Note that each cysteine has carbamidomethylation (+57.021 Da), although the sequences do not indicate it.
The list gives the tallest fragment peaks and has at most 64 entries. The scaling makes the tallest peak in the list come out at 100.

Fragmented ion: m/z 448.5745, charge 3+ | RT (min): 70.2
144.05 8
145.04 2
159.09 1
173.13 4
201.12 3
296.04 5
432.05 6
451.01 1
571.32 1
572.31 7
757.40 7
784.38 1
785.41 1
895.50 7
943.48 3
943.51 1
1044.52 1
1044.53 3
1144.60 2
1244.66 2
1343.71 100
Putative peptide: VTVTWWSHSIK [0.99]
Mods: none; Elemental formula: C64H94N16O16; Monoisotopic mass: 1342.7034 Da; Backbone bonds with an ion: 6 of 10; Organism: Pseudomonas fluorescens; Precursor neutral mass: 1342.702 Da
Peak assignments: 572.31: y9++, 757.40: y6, 173.13: a2, 201.12: b2, 943.48: y7, 1044.53: y8, 1244.66: y10, 571.32: y5, 159.09: W immonium

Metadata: Species of origin: Pseudomonas fluorescens. Conditions of this sample: material: cells; medium: BHI broth; time: 24 h growth; extract: whole-cell lysate, tryptic digest. enzyme=trypsin. The peptides were measured on TripleTOF 6600.